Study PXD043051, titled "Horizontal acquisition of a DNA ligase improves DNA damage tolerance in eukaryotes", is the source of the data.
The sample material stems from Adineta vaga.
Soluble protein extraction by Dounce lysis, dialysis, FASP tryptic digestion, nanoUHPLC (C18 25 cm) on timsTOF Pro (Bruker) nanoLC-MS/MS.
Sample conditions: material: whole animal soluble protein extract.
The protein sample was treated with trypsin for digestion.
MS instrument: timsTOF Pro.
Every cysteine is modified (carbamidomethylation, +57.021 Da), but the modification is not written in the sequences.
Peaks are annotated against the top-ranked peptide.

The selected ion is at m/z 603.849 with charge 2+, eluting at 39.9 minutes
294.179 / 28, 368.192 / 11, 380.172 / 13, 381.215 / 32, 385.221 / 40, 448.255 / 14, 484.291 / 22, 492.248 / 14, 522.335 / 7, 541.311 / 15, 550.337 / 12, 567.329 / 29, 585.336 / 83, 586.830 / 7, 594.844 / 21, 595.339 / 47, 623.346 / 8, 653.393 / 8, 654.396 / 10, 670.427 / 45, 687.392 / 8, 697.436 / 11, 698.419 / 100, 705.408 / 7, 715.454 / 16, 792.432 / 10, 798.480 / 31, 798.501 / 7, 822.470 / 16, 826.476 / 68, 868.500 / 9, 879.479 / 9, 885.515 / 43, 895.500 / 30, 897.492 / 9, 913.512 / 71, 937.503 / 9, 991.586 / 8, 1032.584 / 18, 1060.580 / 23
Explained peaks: y2 +FK at 294.179, y3 +S at 381.215, y7 at 822.470, y8 +D at 937.503, b3 +RLD at 385.221, b4 +V at 484.291, b5 +T at 585.336, b6 +I at 698.419, b7 +Q at 826.476, b8 +S at 913.512, b9 +F at 1060.580, y4-NH3 at 492.248, y9-H2O at 1032.584, b3-NH3 at 368.192, b5-H2O at 567.329, b8-H2O at 895.500, b8-H2O++ at 448.255, a6 at 670.427, a7 at 798.480, a8 at 885.515, precursor-H2O++ at 594.844, precursor-NH3++ at 595.339
Top hit: RLDVTIQSFK (0.99)
Elemental formula: C54H91N15O16; Matched intensity: 82%; Bond coverage: 8 of 9; Observed mass: 1205.683 Da; Order not fixed by the main ion series: R1-L2